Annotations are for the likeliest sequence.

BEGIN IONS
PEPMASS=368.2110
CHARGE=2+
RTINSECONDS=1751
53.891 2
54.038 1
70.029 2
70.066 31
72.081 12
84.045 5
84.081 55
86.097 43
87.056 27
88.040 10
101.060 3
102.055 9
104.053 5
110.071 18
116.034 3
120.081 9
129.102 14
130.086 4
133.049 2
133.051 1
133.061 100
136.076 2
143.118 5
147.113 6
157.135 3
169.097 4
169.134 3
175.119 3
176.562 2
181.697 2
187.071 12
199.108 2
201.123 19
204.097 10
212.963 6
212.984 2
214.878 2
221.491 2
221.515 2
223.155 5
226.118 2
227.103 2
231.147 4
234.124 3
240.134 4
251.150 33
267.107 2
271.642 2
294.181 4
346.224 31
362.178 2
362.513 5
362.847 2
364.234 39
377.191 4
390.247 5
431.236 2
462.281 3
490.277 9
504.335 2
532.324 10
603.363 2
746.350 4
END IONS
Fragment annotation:
y1 +N: 133.06
y2 +A: 204.10
b2 +HL: 251.15
b3 +I: 364.23
b4++ +P: 231.15
b5 +A: 532.32
b6 +A: 603.36
y1-NH3: 116.03
y2-NH3: 187.07
b3-H2O: 346.22
a2: 223.16
int(PA): 169.10
int(PAA): 240.13
immonium P: 70.07
immonium L/I: 86.10
immonium N: 87.06
immonium H: 110.07
Best candidate: HLIPAAN, probability 90%
Error: -0.1 ppm
Matched intensity: 60%
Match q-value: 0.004
From protein: 14-3-3 protein epsilon (YWHAE, P62261)
Residues: 107-113
Species: Bos taurus
Observed mass: 734.407 Da

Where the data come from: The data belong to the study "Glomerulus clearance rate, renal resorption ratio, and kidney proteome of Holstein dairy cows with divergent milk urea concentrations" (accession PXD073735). Derived from Bos taurus. Sample conditions: strain: German Holstein; material: kidney cortex and medulla; medium: total mixed ration, 15% crude protein. Proteolysis was carried out with trypsin. The measurements were made on Q Exactive HF.